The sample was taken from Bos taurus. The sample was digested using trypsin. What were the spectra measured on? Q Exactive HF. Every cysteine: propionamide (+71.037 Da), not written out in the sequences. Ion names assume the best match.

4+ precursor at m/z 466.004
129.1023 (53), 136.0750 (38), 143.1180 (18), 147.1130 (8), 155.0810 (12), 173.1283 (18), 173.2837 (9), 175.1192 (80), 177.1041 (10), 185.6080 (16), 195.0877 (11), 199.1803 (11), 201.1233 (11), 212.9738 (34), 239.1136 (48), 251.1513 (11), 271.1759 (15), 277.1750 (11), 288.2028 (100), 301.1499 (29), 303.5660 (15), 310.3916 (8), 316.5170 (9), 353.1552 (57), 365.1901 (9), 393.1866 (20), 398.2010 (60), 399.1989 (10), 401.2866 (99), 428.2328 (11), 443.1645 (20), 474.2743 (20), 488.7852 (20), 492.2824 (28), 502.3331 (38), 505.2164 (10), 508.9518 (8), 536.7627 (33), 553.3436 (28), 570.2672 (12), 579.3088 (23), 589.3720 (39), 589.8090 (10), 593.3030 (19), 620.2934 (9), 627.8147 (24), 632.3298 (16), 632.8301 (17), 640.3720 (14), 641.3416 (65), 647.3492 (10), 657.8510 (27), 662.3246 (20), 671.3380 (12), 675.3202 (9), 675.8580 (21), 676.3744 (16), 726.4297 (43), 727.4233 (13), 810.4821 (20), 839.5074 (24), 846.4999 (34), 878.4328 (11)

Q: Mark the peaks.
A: y_1 at 175.1192; y_2 at 288.2028; y_3 at 401.2866; y_4 at 502.3331; y_5 at 589.3720; y_8 at 846.4999; y_9 2+ at 492.2824; y_11 2+ at 647.3492; y_12 2+ at 675.8580; b_3 at 301.1499; b_4 at 398.2010; b_8 at 878.4328; b_10 2+ at 536.7627; b_11 2+ at 593.3030; y_2-NH3 at 271.1759; b_12-H2O 2+ at 627.8147; b_13-H2O 2+ at 671.3380; int GP at 155.0810; int LS-CO at 173.1283; int HG at 195.0877; int LS at 201.1233; int GFYH at 505.2164; Y immonium at 136.0750

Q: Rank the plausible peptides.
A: KDGPLGFYHGLSSTLLR, high